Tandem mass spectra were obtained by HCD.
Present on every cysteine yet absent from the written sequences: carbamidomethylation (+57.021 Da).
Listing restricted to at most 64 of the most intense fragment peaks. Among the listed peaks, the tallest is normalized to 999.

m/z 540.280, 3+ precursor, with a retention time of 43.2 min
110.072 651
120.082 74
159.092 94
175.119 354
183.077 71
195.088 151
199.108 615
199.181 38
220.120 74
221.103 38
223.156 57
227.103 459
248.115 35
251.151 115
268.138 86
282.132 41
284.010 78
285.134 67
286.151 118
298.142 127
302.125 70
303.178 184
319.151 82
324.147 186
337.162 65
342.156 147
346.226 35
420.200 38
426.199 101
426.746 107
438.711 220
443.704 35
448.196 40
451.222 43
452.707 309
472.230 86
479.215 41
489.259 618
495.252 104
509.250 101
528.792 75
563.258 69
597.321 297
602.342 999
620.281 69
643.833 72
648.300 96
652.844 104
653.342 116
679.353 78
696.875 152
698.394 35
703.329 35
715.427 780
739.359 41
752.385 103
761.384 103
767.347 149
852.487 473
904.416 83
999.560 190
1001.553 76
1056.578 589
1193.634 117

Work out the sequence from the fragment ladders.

The neutral mass is 1617.818 Da for the 3+ precursor at m/z 540.280.

We read the y series from the C-terminus, starting from water plus a proton (19.018):
y1 175.119: +156.101 = R
y2 303.178: +128.059 = Q
y3 489.259: +186.081 = W
y4 602.342: +113.083 = L/I
y5 715.427: +113.085 = L/I
y6 852.487: +137.060 = H
y7 999.560: +147.073 = F
y8 1056.578: +57.018 = G
y9 1193.634: +137.056 = H
MH+ exceeds the last y ion by 425.19, corresponding to a stretch of undetermined residues

Take a proton (1.007) as the start and read the b series from the N-terminus:
b2 227.103: +226.096 = a mass that would fit E + P
b3 298.142: +71.039 = A
b4 426.199: +128.057 = Q
b5 563.258: +137.059 = H
b6 620.281: +57.023 = G
b7 767.347: +147.066 = F
b8 904.416: +137.069 = H

That gives <226.096>AQHGFHLLWQR; these steps do not settle the rest. Read L as L or I.

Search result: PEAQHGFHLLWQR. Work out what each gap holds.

Gap 226.096 -> PE (226.095)
The whole peptide comes to 1617.816 Da, against 1617.818 measured.

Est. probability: 0.99
Ions assigned: y1 (175.119); y2 (303.178); y3 (489.259); y4 (602.342); y5 (715.427); y6 (852.487); y6^2 (426.746); y7 (999.560); y8 (1056.578); y8^2 (528.792); y9 (1193.634); y9^2 (597.321); y11^2 (696.875); y12^2 (761.384); b2 (227.103); b3 (298.142); b4 (426.199); b5 (563.258); b5^2 (282.132); b6 (620.281); b7 (767.347); b8 (904.416); b8^2 (452.707); b9^2 (509.250); y2-NH3 (286.151); y3-NH3 (472.230); y5-NH3 (698.394); y10-NH3^2 (652.844); y12-H2O^2 (752.385); b8-H2O^2 (443.704); a2 (199.108); a7 (739.359); internal-HG (195.088); internal-HL-CO (223.156); internal-HL (251.151); internal-FH (285.134); internal-AQH (337.162); internal-HGF (342.156); internal-HGFH (479.215); immonium H (110.072); immonium F (120.082); immonium W (159.092); y10-NH3^2 iso1 (653.342)